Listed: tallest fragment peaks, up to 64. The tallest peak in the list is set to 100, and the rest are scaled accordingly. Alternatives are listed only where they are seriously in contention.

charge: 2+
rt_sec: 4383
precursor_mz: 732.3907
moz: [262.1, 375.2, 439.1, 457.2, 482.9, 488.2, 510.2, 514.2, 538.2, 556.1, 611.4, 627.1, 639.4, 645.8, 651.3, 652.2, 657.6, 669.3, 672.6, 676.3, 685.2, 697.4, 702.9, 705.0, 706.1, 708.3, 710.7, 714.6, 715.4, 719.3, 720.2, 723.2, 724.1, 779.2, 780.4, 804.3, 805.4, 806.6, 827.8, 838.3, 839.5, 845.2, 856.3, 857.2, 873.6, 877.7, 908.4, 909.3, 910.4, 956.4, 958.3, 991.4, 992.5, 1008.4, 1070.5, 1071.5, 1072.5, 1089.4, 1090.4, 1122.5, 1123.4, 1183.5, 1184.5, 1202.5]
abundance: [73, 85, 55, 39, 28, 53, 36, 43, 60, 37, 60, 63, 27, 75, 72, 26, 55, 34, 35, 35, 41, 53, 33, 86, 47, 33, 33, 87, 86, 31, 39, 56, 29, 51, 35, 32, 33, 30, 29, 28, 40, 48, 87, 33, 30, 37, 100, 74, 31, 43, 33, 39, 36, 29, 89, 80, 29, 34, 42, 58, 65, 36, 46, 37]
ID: ELVDVEQYLLSR
Confidence: 99%
Other contenders: none
Mods: none
Formula: C65H106N16O22
Monoisotopic mass: 1462.7668 Da
Precursor error: +0.1 ppm
Matched intensity: 33%
Cleavages seen: 9 of 11
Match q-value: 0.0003
Residues whose order the peaks leave open: E1-L2, S11-R12
Fragment annotation: y2 = 262.1; y3 = 375.2; b4-H2O = 439.1; b4 = 457.2; y4 = 488.2; b5-H2O = 538.2; b5 = 556.1; y10++ = 611.4; y5 = 651.3; y5 isotope = 652.2; b6 = 685.2; precursor-H2O++ = 723.2; y6 = 779.2; y7 = 908.4; y7 isotope = 909.3; b9 = 1089.4; y9 = 1122.5; b10 = 1202.5

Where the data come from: The proteins had been digested by trypsin. Spectra were acquired by CID fragmentation. Fragment masses are of low resolution, good to about 0.5 m/z.